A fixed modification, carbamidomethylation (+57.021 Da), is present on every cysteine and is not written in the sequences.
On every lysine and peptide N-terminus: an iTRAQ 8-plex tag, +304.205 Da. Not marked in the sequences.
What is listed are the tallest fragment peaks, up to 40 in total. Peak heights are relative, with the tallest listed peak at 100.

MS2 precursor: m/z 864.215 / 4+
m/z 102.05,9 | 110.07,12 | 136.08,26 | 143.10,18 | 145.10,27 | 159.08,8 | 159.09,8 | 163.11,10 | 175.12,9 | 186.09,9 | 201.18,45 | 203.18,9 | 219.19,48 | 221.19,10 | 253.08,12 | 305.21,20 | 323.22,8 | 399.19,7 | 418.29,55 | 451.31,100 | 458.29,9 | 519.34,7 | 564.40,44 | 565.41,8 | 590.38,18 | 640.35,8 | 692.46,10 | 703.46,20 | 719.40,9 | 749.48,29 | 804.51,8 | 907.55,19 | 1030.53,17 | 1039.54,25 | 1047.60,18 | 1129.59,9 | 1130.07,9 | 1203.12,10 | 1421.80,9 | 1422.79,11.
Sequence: LTALTQDYSLTGVHDGTPTEAAGTGQLK
Estimated probability: 90%
Not ruled out: none close
Mods: only the fixed ones | Calculated mass: 3452.8249 Da | Share of listed intensity explained: 63% | Bonds covered: 13 of 27 | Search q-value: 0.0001 | Protein: Uncharacterized protein (C7M84_000019, A0A423TXQ1) | Organism: Penaeus vannamei | Residues whose order the peaks leave open: Q6-D7, Y8-T17, P18-E20, G23-T24
Assignments: 451.31 [y1], 418.29 [b1], 564.40 [y2], 749.48 [y4], 136.08 [Imm-Y], 1039.54 [b17²⁺], 703.46 [b4], 907.55 [y6], 590.38 [b3], 1047.60 [b7], 1030.53 [b17-H2O²⁺], 110.07 [Imm-H], 692.46 [y3], 1203.12 [b20²⁺], 1129.59 [b19-H2O²⁺], 1130.07 [b19-NH3²⁺], 186.09 [internal GQ], 102.05 [Imm-E], 159.08 [internal TG], 804.51 [b5], 519.34 [b2], 399.19 [internal PTEA]

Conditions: The sample under study is from Penaeus vannamei. Digestion enzyme: trypsin. The mass spectrometer was Q Exactive HF.